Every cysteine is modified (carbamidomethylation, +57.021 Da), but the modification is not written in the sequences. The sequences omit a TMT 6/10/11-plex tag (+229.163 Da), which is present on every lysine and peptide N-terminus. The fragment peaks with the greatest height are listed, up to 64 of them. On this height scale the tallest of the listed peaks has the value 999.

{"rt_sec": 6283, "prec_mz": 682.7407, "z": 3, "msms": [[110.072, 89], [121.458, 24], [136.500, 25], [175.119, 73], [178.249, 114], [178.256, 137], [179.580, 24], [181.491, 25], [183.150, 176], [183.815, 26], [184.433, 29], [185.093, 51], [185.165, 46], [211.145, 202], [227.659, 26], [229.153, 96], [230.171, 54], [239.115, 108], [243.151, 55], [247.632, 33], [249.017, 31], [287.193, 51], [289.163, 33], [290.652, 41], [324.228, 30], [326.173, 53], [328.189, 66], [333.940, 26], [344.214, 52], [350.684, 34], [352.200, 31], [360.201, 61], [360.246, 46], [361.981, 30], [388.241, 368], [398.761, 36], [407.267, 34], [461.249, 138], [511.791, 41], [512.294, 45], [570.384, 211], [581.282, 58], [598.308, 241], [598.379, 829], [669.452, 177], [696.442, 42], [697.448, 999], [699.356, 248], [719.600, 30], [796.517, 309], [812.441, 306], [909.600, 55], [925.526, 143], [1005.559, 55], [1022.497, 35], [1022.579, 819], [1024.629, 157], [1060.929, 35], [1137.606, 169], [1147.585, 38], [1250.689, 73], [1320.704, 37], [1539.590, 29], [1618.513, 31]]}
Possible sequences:
#1 GTPLVVIDPLLTHTANR	0.99
Chemical formula: C89[13C]4H157N24[15N]O26
Precursor error: +8.1 ppm
Source protein: Molybdopterin oxidoreductase (Dhaf_2348, B8FTE5)
Location: 191-207
Species: Desulfitobacterium hafniense
Precursor neutral mass: 2045.200 Da
Identified fragments:
175.119,y1
289.163,y2
360.201,y3
461.249,y4
598.308,y5
699.356,y6
812.441,y7
925.526,y8
1022.579,y9
511.791,y9++
1137.606,y10
1250.689,y11
287.193,b1
388.241,b2
598.379,b4
697.448,b5
796.517,b6
909.600,b7
1024.629,b8
581.282,y5-NH3
290.652,y5-H2O++
1005.559,y9-NH3
360.246,a2
570.384,a4
669.452,a5
183.150,int. PL-CO
211.145,int. PL
239.115,int. TH
324.228,int. PLL
326.173,int. IDP
328.189,int. VID
352.200,int. LTH
110.072,immonium H
230.171,tag ion
512.294,y9++ iso1

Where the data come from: Sample organism: Desulfitobacterium hafniense DCB-2. The sample: strain: DCB-2; material: cells; extract: OFF-Gel peptide fraction; fraction: 09. enzyme=trypsin. Instrument and fragmentation method: Orbitrap Fusion Lumos, HCD.